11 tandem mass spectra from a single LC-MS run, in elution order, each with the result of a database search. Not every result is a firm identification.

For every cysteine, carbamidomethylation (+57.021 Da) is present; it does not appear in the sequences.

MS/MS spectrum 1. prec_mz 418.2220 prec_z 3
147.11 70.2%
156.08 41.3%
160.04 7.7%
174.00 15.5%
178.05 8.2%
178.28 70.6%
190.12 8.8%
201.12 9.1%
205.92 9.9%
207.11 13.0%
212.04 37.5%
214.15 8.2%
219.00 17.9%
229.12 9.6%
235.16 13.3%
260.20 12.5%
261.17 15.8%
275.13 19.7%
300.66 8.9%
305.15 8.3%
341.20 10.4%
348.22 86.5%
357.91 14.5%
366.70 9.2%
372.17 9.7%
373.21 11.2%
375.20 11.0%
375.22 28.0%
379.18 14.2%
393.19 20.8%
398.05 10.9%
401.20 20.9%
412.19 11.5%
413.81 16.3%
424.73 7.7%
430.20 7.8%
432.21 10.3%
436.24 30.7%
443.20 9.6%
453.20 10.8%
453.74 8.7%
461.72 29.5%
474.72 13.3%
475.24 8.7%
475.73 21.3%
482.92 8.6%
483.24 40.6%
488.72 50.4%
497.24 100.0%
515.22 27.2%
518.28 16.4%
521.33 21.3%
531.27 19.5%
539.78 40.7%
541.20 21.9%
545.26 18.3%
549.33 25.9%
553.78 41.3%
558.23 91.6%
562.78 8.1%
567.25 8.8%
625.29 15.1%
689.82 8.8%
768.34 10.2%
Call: (+43.01)-QRDDARHAIK [80%]
Ions assigned: 497.24 (b8^2); 558.23 (b4); 348.22 (y6^2); 147.11 (y1); 488.72 (b8-NH3^2); 156.08 (b2-NH3^2); 553.78 (b9^2); 436.24 (internal ARHA); 461.72 (b7^2); 541.20 (b4-NH3); 393.19 (b6^2); 545.26 (b9-NH3^2); 260.20 (y2); 453.20 (b7-NH3^2); 768.34 (b6-NH3); 443.20 (b3)

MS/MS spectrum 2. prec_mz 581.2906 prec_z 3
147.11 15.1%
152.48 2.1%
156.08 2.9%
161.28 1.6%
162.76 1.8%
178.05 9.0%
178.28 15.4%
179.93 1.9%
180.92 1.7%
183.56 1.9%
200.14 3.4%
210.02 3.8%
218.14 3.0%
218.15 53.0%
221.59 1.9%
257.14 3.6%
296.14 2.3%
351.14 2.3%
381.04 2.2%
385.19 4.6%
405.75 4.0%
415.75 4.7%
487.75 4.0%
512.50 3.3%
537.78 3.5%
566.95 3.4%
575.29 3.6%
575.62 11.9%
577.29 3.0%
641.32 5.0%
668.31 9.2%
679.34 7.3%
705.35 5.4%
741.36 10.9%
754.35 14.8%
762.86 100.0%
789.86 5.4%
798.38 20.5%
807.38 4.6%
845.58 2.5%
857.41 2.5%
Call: (+43.01)-GRQPGEVTREQQDAK [80%]
Ions assigned: 762.86 (b13^2); 218.15 (y2); 798.38 (b14^2); 147.11 (y1); 754.35 (b13-NH3^2); 575.62 (p-NH3^3); 668.31 (b6); 679.34 (y12^2); 789.86 (b14-NH3^2); 705.35 (b12^2); 641.32 (b11^2); 385.19 (b3); 257.14 (b2); 575.29 (p-H2O^3); 537.78 (y9^2); 200.14 (y2-H2O); 577.29 (b10^2); 857.41 (y7-NH3)

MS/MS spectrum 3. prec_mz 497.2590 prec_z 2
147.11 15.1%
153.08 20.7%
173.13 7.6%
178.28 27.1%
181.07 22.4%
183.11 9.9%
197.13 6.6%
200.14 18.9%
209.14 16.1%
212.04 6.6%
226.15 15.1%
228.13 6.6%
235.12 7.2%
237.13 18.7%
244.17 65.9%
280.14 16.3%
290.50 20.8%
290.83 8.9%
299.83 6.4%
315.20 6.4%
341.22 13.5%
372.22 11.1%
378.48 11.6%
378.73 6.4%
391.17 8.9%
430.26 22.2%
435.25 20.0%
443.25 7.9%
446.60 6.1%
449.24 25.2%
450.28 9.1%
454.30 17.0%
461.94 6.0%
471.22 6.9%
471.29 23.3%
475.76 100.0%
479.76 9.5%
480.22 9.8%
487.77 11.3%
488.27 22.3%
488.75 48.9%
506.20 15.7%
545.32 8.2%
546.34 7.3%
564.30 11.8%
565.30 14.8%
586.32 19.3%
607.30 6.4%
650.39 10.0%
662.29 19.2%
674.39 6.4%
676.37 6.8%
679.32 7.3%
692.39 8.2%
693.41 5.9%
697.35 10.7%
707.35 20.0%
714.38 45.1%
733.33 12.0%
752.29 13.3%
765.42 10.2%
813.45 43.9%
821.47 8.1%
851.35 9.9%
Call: (+43.01)-HVQDVGAPK [90%]
Calculated mass: 992.5039 Da | Error: -0.5 ppm | Order not fixed by the main ion series: none
Ions assigned: 244.17 (y2); 488.75 (p-NH3^2); 714.38 (y7); 813.45 (y8); 471.29 (y5); 181.07 (b1); 153.08 (a1); 586.32 (y6); 662.29 (b6-NH3); 280.14 (b2); 506.20 (b4-NH3); 147.11 (y1); 226.15 (y2-H2O); 733.33 (b7-NH3); 372.22 (y4); 697.35 (y7-NH3); 391.17 (b3-NH3); 679.32 (b6); 228.13 (internal VGA); 315.20 (y3)

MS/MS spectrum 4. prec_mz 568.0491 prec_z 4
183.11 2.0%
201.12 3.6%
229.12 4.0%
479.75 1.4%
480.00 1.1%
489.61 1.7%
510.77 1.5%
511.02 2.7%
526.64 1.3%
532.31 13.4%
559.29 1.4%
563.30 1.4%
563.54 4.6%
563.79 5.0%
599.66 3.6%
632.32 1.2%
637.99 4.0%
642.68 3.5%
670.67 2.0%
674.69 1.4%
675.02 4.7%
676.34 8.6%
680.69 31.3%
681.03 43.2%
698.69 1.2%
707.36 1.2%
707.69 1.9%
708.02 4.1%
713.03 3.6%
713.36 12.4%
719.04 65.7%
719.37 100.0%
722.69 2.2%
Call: IDNESDVRAIRPGPRQTSEK at M+1 [30%]
Ions assigned: 719.37 (y19^3 iso1); 719.04 (y19^3); 681.03 (y18^3 iso1); 680.69 (y18^3); 532.31 (y14^3); 563.79 (p-NH3^4 iso1); 563.54 (p-NH3^4); 708.02 (b19^3); 229.12 (b2); 201.12 (a2); 599.66 (y16^3); 642.68 (y17^3); 511.02 (y18^4 iso1); 510.77 (y18^4); 563.30 (p-H2O^4)

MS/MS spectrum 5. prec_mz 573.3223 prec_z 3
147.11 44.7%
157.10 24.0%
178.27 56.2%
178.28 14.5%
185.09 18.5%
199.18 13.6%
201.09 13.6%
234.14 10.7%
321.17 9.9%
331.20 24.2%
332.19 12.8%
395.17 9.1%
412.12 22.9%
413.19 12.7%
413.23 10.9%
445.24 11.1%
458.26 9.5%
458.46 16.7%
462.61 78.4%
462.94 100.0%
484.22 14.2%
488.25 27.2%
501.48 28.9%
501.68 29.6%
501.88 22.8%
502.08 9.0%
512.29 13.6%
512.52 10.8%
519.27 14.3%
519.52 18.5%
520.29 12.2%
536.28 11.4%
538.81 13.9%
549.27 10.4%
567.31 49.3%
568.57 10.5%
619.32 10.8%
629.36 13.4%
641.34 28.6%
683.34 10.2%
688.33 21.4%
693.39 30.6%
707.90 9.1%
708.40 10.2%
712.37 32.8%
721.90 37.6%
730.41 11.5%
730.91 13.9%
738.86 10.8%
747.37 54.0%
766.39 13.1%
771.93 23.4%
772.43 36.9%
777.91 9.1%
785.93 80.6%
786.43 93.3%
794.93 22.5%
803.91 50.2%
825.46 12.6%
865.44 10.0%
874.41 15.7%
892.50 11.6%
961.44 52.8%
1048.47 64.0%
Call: RQQVEALYRLQGQK at M+1 [99%]
Calculated mass: 1715.9431 Da | Order not fixed by the main ion series: R1-Q3, Y8-L10
Ions assigned: 786.43 (b13^2 iso1); 785.93 (b13^2); 567.31 (p-NH3^3); 147.11 (y1); 721.90 (b12^2); 772.43 (y13-H2O^2 iso1); 712.37 (b6); 693.39 (b11^2); 641.34 (b5); 771.93 (y13-H2O^2); 538.81 (y9^2); 512.29 (b4); 629.36 (b10^2); 332.19 (y3); 825.46 (b7); 892.50 (y7); 413.23 (b3); 321.17 (b5^2)

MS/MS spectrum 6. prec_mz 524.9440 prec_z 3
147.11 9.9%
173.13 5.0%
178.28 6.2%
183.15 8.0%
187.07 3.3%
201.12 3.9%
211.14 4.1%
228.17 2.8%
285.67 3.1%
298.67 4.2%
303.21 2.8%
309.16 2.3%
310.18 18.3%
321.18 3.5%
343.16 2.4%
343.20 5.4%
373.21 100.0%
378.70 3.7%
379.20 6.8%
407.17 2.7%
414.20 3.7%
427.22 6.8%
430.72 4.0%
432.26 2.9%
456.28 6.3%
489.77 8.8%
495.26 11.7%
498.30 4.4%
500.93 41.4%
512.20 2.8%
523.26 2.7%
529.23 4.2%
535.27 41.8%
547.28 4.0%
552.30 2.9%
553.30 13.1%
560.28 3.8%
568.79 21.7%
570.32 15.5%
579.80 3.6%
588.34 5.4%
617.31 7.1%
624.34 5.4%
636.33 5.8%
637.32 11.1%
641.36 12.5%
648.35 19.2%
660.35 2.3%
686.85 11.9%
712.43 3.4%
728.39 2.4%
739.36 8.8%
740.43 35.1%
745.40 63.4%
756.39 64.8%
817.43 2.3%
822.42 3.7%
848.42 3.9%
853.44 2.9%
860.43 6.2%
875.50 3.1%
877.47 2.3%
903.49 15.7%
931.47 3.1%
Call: TSPQVKSSTHESRK at M+1 [30%]
Ions assigned: 641.36 (b6); 495.26 (b5-H2O); 147.11 (y1); 379.20 (y6^2); 624.34 (b6-NH3); 414.20 (b4); 321.18 (b6^2); 931.47 (y8); 303.21 (y2); 728.39 (b7)

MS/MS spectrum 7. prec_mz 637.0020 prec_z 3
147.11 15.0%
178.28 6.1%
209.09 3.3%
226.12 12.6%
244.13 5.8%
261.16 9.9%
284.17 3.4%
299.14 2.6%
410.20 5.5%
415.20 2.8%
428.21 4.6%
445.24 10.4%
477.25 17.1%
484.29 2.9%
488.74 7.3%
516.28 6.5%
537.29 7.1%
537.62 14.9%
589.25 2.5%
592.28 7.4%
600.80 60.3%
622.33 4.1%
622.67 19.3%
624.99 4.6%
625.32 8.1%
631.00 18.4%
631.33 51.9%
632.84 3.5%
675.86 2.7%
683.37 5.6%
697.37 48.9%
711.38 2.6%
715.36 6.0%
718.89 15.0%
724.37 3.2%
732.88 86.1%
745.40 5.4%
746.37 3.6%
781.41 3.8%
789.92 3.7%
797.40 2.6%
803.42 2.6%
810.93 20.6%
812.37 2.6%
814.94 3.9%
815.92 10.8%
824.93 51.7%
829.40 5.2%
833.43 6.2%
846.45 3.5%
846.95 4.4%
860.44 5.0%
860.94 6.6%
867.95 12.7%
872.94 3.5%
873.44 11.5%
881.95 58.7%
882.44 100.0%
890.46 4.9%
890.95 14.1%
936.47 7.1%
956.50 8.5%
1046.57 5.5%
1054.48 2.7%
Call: (+43.01)-GYRTYLRPITEAPSNK [70%]
Ions assigned: 882.44 (b15^2 iso1); 732.88 (b12^2); 881.95 (b15^2); 631.33 (p-NH3^3); 824.93 (b14^2); 697.37 (b11^2); 631.00 (p-H2O^3); 477.25 (b7^2); 147.11 (y1); 873.44 (b15-NH3^2); 815.92 (b14-H2O^2); 445.24 (y4); 261.16 (y2); 956.50 (y9); 936.47 (b7-NH3); 516.28 (y5); 244.13 (y2-NH3); 745.40 (y13^2); 428.21 (y4-NH3); 814.94 (y14-NH3^2); 781.41 (b13^2); 746.37 (y7); 632.84 (b10^2); 872.94 (b15-H2O^2); 724.37 (b12-NH3^2); 299.14 (internal PSN)

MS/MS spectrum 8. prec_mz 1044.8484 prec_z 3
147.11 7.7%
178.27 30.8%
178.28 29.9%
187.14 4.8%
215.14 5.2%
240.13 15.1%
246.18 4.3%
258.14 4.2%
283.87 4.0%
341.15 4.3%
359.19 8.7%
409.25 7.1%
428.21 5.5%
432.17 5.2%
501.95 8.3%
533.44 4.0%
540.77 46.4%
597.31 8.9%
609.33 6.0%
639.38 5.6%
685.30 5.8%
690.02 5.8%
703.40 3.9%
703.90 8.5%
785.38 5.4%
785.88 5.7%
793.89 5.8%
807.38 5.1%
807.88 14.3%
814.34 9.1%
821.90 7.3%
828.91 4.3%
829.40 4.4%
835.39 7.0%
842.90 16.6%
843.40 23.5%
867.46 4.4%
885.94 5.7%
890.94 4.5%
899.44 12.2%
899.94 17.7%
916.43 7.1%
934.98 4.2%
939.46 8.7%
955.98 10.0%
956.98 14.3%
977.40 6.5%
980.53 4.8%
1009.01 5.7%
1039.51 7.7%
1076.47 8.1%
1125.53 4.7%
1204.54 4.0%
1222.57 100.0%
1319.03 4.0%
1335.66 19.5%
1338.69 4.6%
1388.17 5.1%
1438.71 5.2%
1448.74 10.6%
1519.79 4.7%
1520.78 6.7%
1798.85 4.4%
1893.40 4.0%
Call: (+43.01)-TLTSQDDKPLNYGHALLPGEGAAMAEYVK [40%]
Ions assigned: 1222.57 (y12); 843.40 (b15^2 iso1); 1335.66 (y13); 899.94 (b16^2 iso1); 842.90 (b15^2); 240.13 (b2-H2O); 899.44 (b16^2); 1448.74 (y14); 955.98 (b17^2); 939.46 (y9); 359.19 (b3); 147.11 (y1); 409.25 (y3); 1520.78 (y15 iso1); 609.33 (y5); 428.21 (b4-H2O); 432.17 (internal TSQD); 215.14 (internal LT); 807.38 (b14^2); 187.14 (internal LT-CO); 1125.53 (y11); 1519.79 (y15); 890.94 (b16-NH3^2); 246.18 (y2); 341.15 (internal PGEG); 258.14 (b2)

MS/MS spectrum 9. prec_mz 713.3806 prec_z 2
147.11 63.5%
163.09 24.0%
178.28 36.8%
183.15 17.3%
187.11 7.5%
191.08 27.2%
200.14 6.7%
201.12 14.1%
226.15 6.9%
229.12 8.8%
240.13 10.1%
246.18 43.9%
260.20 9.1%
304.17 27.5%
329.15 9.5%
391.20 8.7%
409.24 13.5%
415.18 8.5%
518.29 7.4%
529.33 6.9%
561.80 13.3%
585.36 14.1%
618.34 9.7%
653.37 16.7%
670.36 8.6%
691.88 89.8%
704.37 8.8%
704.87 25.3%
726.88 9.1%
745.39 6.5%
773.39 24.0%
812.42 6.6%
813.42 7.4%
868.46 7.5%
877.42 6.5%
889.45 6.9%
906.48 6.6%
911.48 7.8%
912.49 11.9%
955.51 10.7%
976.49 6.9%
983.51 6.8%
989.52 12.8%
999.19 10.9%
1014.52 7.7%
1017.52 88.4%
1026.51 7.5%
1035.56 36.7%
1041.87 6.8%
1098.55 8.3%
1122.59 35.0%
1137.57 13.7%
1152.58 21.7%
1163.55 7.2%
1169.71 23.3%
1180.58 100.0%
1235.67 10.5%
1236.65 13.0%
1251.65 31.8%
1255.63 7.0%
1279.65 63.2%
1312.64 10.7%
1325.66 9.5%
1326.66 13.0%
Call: (+43.01)-FLSPREPFYVK [85%]
Calculated mass: 1424.7452 Da | Error: +1.0 ppm | Order not fixed by the main ion series: P4-E6, P7-F8
Ions assigned: 1180.58 (b9); 1017.52 (b8); 147.11 (y1); 1279.65 (b10); 246.18 (y2); 1035.56 (y8); 1122.59 (y9); 1251.65 (a10); 304.17 (b2); 191.08 (b1); 704.87 (p-NH3^2); 773.39 (b6); 163.09 (a1); 1152.58 (a9); 653.37 (y5); 201.12 (internal LS); 409.24 (y3); 561.80 (y9^2); 989.52 (a8); 1235.67 (y10); 618.34 (y10^2); 704.37 (p-H2O^2); 391.20 (b3); 518.29 (y8^2); 1163.55 (b9-NH3)

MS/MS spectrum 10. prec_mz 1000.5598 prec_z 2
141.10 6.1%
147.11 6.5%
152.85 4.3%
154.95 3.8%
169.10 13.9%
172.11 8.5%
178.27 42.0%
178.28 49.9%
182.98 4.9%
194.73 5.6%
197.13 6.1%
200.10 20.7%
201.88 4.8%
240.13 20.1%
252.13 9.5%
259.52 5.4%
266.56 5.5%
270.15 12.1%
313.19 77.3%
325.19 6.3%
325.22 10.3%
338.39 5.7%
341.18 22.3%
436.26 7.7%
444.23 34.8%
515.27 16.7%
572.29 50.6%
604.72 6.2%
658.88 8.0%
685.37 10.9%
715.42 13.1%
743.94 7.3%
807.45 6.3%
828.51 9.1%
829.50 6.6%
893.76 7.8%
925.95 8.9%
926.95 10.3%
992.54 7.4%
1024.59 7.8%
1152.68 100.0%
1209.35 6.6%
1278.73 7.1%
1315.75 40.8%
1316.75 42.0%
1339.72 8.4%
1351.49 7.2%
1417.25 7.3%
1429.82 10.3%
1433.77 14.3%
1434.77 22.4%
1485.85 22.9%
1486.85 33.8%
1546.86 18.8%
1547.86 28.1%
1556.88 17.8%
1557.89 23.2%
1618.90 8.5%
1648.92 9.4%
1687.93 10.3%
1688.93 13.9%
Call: (+43.01)-GVLMAGLYPNLIQVRQGK [90%]
Calculated mass: 1999.1037 Da | Error: +0.7 ppm | Order not fixed by the main ion series: G1-V2, P9-L11, Q13-G17
Ions assigned: 1152.68 (y10); 313.19 (b3); 572.29 (b6); 1316.75 (y11 iso1); 1315.75 (y11); 444.23 (b4); 1486.85 (y13 iso1); 1557.89 (y14 iso1); 1485.85 (y13); 200.10 (b2); 1556.88 (y14); 515.27 (b5); 1688.93 (y15 iso1); 715.42 (y6); 685.37 (b7); 1687.93 (y15); 828.51 (y7); 172.11 (a2); 147.11 (y1); 325.19 (internal PNL)

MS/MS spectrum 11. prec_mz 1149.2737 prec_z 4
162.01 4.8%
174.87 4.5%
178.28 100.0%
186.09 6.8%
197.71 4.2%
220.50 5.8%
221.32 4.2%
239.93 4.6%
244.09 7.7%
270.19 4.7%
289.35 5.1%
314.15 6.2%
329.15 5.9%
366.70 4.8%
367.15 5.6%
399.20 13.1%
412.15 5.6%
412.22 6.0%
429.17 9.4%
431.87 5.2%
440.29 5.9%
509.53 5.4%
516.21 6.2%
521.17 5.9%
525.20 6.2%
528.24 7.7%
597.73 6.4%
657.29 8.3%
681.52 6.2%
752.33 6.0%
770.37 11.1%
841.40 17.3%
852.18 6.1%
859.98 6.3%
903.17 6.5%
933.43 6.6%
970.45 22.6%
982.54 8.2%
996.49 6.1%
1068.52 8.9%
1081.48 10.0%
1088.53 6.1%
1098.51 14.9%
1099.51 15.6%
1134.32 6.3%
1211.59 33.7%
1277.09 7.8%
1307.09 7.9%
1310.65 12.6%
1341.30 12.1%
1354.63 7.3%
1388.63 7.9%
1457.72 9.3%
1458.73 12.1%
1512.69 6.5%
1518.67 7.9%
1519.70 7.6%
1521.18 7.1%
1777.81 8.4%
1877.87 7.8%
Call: unassigned

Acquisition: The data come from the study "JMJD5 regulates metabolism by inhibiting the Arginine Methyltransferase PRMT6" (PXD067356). Species listed for the study: Homo sapiens and Mus musculus. Digested with trypsin. Spectra were recorded on Orbitrap Fusion Lumos using HCD fragmentation.